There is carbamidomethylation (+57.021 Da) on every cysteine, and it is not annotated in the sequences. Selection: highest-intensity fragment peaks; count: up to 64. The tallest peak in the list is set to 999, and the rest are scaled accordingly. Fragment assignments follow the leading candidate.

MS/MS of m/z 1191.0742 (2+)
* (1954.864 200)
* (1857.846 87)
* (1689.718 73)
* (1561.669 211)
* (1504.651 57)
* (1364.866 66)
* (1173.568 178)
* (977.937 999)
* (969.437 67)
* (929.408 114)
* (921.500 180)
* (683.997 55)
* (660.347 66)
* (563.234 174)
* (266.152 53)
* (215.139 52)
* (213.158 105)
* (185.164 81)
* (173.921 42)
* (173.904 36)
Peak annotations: 563.234 [y6], 1504.651 [y17], 1561.669 [y18], 1689.718 [y20], 929.408 [y22^2+], 1954.864 [y23], 977.937 [y23^2+], 213.158 [b2], 969.437 [y23-NH3^2+], 185.164 [a2], 215.139 [int(LT)], 266.152 [int(PPA)]
Likeliest peptide: LVLTPPAGAGPSGETGAAGVDGGCGGR [90%]
Elemental formula: C98H161N31O36S
Calculated monoisotopic mass: 2380.1441 Da
Error: -4.3 ppm
Observed mass: 2380.134 Da

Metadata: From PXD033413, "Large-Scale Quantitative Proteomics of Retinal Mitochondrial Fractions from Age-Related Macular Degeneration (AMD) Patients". The sample analysed here came from Homo sapiens. Sample conditions: material: retinal pigment epithelium, organelle-enriched fraction; clinical group: no AMD (Minnesota Grading System stage 1). The enzyme used for digestion was trypsin. Spectrometer: Orbitrap Fusion Lumos.